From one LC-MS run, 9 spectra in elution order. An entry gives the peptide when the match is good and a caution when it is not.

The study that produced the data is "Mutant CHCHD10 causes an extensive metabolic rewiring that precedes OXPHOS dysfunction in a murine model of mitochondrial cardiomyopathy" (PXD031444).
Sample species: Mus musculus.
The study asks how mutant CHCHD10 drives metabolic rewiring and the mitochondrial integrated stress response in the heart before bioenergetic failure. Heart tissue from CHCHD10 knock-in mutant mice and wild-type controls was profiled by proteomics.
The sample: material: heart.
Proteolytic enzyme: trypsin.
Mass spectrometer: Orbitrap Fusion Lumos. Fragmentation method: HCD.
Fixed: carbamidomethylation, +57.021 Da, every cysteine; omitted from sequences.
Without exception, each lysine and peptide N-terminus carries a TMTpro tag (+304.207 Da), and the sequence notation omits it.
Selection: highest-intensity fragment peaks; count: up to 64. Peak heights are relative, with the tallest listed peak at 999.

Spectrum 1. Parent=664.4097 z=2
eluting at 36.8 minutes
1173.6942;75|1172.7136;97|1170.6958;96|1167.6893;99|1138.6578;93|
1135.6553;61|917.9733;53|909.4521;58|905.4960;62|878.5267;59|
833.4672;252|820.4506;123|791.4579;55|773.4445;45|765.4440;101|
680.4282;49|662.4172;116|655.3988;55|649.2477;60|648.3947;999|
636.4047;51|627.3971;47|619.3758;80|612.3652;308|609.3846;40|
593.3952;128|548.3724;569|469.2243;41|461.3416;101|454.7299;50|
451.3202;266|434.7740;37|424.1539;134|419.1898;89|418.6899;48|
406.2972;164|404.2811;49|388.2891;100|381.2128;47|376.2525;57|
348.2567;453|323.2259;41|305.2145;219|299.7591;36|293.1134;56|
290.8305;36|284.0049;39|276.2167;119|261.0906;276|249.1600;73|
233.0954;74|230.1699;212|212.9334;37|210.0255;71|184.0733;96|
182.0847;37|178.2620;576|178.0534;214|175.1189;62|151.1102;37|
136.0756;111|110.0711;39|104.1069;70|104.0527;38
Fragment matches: no assignments
Sequence: no reliable match
Observed mass: 1326.805 Da

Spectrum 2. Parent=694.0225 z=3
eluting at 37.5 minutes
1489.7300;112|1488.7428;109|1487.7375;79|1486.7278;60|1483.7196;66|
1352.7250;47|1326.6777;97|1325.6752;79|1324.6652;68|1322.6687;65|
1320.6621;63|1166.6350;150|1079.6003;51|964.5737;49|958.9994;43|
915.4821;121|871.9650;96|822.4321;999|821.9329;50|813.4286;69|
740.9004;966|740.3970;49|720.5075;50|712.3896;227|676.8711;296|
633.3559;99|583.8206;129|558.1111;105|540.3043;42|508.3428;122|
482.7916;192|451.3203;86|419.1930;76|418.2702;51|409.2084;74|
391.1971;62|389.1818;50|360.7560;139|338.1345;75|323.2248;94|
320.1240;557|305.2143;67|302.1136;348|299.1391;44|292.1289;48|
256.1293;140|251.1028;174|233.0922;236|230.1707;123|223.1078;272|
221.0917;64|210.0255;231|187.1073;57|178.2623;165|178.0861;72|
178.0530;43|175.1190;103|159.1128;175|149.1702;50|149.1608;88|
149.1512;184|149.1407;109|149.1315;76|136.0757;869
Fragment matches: no assignments
Sequence: none found
Observed mass: 2079.046 Da

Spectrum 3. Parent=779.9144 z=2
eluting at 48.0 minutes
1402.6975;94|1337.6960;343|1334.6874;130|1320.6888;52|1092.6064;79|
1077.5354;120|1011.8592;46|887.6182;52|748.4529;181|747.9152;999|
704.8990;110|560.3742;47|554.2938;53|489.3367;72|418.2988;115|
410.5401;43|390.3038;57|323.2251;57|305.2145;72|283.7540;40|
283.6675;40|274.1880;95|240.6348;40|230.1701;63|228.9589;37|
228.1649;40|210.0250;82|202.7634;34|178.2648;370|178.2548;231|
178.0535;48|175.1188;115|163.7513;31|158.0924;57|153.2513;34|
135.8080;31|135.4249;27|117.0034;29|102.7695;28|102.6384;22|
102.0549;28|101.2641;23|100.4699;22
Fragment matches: 175.12: y1 +R, 274.19: y2 +V, 418.30: b1 +L, 489.34: b2 +A, 560.37: b3 +A, 158.09: y1-17, 1077.54: y10-64, 1092.61: b8-64, 390.30: a1, 747.92: precursor-64^2, 102.05: immonium E, 305.21: tag ion
Sequence: LAASFQSM[+15.9949]EVR 60%
Observed mass: 1557.814 Da

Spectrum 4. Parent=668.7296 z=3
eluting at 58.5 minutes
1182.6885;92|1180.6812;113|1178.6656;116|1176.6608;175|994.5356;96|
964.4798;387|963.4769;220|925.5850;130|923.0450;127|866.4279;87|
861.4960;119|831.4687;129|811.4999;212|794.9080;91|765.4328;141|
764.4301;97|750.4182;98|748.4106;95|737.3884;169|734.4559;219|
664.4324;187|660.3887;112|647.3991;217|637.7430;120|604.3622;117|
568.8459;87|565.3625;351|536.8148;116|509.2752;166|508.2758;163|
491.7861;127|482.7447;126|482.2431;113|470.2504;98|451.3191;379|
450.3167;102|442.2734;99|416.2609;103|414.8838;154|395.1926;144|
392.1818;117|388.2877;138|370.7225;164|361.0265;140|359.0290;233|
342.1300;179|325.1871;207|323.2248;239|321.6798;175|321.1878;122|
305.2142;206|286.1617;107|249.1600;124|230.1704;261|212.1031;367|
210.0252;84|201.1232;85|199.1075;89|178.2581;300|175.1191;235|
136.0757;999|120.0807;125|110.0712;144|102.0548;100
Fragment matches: 451.32: y1 +K, 565.36: y2 +N, 321.19: b3^2 +QHA, 370.72: b4^2 +V, 491.79: b6^2 +IE, 1182.69: b8 +IS, 102.05: immonium E, 110.07: immonium H, 305.21: tag ion
Sequence: QHAVIEISAWNK 40% / WHRVSAERLNK 10%
Observed mass: 2003.167 Da

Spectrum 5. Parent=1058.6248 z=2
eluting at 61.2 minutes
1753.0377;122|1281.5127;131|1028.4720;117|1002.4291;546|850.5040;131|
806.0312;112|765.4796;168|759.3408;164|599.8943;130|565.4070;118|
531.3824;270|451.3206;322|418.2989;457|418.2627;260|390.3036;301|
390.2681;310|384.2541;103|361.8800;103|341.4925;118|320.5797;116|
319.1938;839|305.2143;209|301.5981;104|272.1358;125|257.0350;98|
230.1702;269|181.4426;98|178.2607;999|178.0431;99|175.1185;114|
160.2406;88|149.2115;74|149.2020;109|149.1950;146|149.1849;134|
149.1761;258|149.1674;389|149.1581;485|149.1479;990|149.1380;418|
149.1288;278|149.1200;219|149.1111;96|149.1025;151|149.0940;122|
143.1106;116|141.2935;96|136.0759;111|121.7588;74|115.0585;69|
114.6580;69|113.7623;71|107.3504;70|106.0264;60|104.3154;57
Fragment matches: no assignments
Sequence: unknown
Observed mass: 2115.235 Da

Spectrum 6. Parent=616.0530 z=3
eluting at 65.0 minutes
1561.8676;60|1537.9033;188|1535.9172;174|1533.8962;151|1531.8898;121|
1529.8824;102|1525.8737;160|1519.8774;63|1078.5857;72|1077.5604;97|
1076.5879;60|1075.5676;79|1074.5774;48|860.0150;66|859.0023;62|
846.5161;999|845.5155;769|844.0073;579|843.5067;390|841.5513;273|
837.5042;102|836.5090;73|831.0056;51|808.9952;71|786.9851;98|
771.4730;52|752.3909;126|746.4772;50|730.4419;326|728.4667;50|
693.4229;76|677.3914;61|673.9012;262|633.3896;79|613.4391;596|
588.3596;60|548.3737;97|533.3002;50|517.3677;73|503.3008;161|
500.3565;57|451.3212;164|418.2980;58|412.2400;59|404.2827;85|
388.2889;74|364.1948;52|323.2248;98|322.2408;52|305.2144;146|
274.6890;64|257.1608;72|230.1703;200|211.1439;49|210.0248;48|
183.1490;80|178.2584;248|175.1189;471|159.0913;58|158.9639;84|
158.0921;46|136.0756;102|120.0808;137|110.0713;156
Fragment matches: no assignments
Sequence: unidentified
Observed mass: 1845.137 Da

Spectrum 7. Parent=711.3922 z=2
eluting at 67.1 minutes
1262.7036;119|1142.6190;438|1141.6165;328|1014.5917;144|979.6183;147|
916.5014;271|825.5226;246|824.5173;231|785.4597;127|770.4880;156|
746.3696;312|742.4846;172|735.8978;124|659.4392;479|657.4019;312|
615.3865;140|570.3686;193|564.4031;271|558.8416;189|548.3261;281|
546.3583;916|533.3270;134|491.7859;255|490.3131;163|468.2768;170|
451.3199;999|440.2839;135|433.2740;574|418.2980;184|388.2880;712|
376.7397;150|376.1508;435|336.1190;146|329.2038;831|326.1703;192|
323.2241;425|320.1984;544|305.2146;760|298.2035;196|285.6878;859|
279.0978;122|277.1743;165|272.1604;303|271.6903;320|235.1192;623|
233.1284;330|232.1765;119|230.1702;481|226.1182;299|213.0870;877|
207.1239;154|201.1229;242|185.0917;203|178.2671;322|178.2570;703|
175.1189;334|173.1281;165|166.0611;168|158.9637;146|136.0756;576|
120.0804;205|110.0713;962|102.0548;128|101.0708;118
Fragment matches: no assignments
Sequence: no peptide assigned
Observed mass: 1420.770 Da

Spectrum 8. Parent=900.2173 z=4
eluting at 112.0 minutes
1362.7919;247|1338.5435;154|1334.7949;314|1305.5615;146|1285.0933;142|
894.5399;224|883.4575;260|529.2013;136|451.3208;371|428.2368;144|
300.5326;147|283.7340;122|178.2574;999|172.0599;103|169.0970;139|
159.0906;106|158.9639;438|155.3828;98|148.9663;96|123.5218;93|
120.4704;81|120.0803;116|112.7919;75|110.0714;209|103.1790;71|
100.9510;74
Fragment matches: no assignments
Sequence: not identified
Observed mass: 3596.840 Da

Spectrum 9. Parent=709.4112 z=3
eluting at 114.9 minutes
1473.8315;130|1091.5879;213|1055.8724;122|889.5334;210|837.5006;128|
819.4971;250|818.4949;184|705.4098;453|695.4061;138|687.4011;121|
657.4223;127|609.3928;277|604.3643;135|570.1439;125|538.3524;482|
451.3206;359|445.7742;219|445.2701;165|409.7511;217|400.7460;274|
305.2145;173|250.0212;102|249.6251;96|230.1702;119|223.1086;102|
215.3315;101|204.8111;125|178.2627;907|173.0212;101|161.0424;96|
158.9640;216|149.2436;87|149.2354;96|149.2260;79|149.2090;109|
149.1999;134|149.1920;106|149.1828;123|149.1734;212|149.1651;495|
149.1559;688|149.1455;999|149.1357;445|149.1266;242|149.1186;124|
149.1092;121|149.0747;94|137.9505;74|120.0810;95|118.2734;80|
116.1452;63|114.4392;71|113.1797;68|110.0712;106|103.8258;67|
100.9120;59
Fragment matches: no assignments
Sequence: no reliable match
Observed mass: 2125.212 Da